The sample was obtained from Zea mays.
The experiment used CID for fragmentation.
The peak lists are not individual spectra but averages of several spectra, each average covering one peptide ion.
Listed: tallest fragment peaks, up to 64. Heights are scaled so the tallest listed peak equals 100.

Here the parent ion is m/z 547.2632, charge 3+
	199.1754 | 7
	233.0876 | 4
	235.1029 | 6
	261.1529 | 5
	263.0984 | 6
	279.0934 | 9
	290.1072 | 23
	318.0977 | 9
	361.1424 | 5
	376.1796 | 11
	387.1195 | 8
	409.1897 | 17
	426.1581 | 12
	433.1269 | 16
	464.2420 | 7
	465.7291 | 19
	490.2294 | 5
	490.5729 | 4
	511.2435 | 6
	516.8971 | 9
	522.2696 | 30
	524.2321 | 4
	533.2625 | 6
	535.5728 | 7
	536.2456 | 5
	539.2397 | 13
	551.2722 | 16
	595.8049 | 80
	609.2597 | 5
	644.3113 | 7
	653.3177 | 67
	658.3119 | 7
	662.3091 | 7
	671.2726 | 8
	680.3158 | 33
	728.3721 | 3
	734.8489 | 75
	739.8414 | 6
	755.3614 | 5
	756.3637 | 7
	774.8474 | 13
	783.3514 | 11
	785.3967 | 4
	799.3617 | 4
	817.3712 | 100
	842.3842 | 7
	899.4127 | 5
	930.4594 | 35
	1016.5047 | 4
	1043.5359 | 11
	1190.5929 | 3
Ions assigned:
y4: 464.2420
y5 +S: 551.2722
y6 +E: 680.3158
y7 +H: 817.3712
y7^2: 409.1897
y8 +I: 930.4594
y8^2: 465.7291
y9 +L: 1043.5359
y9^2: 522.2696
y10 +F: 1190.5929
y10^2: 595.8049
y11^2 +D: 653.3177
y12^2 +Y: 734.8489
y12^3: 490.2294
y5-H2O: 533.2625
y6-H2O: 662.3091
y7-H2O: 799.3617
y11-H2O^2: 644.3113
y13-NH3^2: 783.3514
b4-NH3: 433.1269
b9-H2O^2: 536.2456
internal DF-CO: 235.1029
internal FL: 261.1529
internal DF: 263.0984
internal YD: 279.0934
internal DFL: 376.1796
internal YDF: 426.1581
internal YDFL: 539.2397
Proposed sequence: GNYDFLIHESGPYK (confident, 99%)
Mods: none; Monoisotopic mass: 1638.7678 Da; Residues the ladder does not order: G1-N2, G11-K14